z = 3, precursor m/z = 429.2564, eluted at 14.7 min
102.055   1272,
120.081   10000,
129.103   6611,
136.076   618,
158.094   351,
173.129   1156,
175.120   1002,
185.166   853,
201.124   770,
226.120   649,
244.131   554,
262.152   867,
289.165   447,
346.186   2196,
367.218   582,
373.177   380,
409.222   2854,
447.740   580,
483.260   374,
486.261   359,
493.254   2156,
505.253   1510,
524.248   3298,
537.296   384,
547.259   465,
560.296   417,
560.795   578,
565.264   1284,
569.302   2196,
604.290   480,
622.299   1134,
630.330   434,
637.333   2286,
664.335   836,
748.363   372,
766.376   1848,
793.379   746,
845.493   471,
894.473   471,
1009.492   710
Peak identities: 845.493 (y7) | 537.296 (y9 2+ +EV) | 129.103 (y1-H2O) | 185.166 (a2) | 102.055 (immonium E)
Likeliest peptide: VIEVAQTLREK
How sure: 60%
Next best: KPM(ox)SSLPVRVR (5%); anything else (35%)
Different peptides fit this precursor.
Observed mass: 1284.747 Da
Looks chimeric with: FKDKELDFSR, charge 3, m/z 428.89; its peaks: 175.120 (y1) | 262.152 (y2) | 409.222 (y3) | 524.248 (y4) | 637.333 (y5) | 766.376 (y6) | 894.473 (y7) | 1009.492 (y8)

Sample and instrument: The biological material was derived from Acididesulfobacillus acetoxydans. Conditions of this sample: strain: DSM 29876; material: cells; medium: anoxic basal medium with glycerol and yeast extract; time: mid-exponential phase; treatment: nitrate as electron acceptor (20 mM nitrate). Digestion: trypsin. Spectra from Orbitrap Exploris 480, fragmentation method HCD.